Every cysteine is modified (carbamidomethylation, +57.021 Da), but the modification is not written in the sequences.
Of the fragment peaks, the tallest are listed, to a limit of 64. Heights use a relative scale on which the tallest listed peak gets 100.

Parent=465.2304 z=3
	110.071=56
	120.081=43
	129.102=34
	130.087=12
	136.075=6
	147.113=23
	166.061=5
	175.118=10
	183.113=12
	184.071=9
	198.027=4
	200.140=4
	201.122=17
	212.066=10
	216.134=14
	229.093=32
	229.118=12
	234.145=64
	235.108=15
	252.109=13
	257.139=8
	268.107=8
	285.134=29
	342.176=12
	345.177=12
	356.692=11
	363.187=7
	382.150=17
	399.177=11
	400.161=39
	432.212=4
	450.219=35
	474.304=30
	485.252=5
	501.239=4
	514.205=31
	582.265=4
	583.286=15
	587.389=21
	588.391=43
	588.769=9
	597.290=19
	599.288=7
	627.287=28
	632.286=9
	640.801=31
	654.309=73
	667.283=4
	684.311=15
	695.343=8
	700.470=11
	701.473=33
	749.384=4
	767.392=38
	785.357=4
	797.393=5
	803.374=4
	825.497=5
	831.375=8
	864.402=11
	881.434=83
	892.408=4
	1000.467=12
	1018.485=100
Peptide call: IDFHNLGFSESK (very high)
PTMs: none
Elemental formula: C63H92N16O20
Theoretical neutral mass: 1392.6674 Da
Mass error: +1.4 ppm
Protein's organism: Sordaria macrospora
Cleavage: one end was not made by the enzyme
What each peak is:
mz,ion
110.071,Imm-H
120.081,Imm-F
129.102,y1-H2O
130.087,y1-NH3
147.113,y1
201.122,a2
216.134,y2-H2O
229.118,b2
234.145,y2
235.108,int. FS
252.109,int. HN
257.139,int. FH-CO
285.134,int. FH
345.177,y3-H2O
363.187,y3
399.177,int. FHN
400.161,int. DFH
432.212,y4-H2O
450.219,y4
501.239,y9-NH3^2
514.205,int. DFHN
583.286,y10^2
597.290,y5
627.287,b5
632.286,y11-NH3^2
640.801,y11^2
654.309,y6
749.384,y7-H2O
767.392,y7
797.393,b7
864.402,y8-NH3
881.434,y8
1018.485,y9

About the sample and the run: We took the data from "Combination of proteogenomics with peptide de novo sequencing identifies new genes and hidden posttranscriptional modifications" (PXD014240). Origin (species): Sordaria macrospora. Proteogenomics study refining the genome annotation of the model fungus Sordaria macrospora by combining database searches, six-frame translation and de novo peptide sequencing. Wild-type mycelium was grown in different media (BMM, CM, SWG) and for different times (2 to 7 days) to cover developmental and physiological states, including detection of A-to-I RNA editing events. Recorded for this sample: strain: R19027 (wild type); genotype: wild type; genome: PRJNA391581; material: mycelium; time: 7 days; medium: BMM liquid medium; method: trypsin digestion, pH 8. Cleavage enzyme: trypsin.